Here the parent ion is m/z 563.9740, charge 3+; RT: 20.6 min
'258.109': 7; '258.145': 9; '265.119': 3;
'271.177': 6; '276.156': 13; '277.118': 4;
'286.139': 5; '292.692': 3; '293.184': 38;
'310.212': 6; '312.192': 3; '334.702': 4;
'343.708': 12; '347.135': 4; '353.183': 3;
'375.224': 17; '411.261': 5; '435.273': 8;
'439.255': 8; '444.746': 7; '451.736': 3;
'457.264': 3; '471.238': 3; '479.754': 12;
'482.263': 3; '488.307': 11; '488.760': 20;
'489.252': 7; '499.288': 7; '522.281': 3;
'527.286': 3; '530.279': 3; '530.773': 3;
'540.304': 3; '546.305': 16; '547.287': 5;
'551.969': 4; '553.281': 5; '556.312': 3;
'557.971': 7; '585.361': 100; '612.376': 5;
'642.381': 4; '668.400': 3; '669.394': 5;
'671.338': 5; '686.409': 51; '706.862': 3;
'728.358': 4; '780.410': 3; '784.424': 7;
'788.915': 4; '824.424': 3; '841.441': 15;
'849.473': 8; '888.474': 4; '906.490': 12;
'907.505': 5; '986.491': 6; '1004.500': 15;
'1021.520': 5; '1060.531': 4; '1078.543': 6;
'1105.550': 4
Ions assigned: 258.109 -> internal EQ | 258.145 -> y2-H2O | 265.119 -> internal YT | 276.156 -> y2 | 286.139 -> internal LGD | 293.184 -> y5++ | 310.212 -> internal PLV | 312.192 -> internal TPL | 334.702 -> y6-H2O++ | 343.708 -> y6++ | 375.224 -> y3 | 411.261 -> internal TPLV | 439.255 -> internal PLVE | 444.746 -> y8-H2O++ | 482.263 -> b4-NH3 | 488.307 -> y4 | 499.288 -> b4 | 530.773 -> y10-H2O++ | 553.281 -> b10++ | 557.971 -> prec-H2O+++ | 585.361 -> y5 | 612.376 -> b5 | 668.400 -> y6-H2O | 669.394 -> b6 | 686.409 -> y6 | 784.424 -> b7 | 788.915 -> y14++ | 841.441 -> b8 | 849.473 -> y7 | 906.490 -> y8 | 986.491 -> b9-H2O | 1004.500 -> b9 | 1021.520 -> y9 | 1060.531 -> y10-H2O | 1078.543 -> y10 | 1105.550 -> b10
Candidate: LKEQLGDGYTPLVEK, 99%
Chemical formula: C76H124N18O25
Error: +1.0 ppm
Explained intensity: 74%
Bonds covered: 11 of 14
Species: Myxococcus xanthus
Observed mass: 1688.900 Da
Order not shown by the fragments: K2-Q4, E14-K15

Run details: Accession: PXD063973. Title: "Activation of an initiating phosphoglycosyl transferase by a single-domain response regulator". In terms of species, the sample is from Myxococcus xanthus DK 1622. Recorded for this sample: strain: DK1622 background; material: cells. Digestion protease: trypsin. Instrument used: Orbitrap Exploris 480. Fragmentation used: HCD.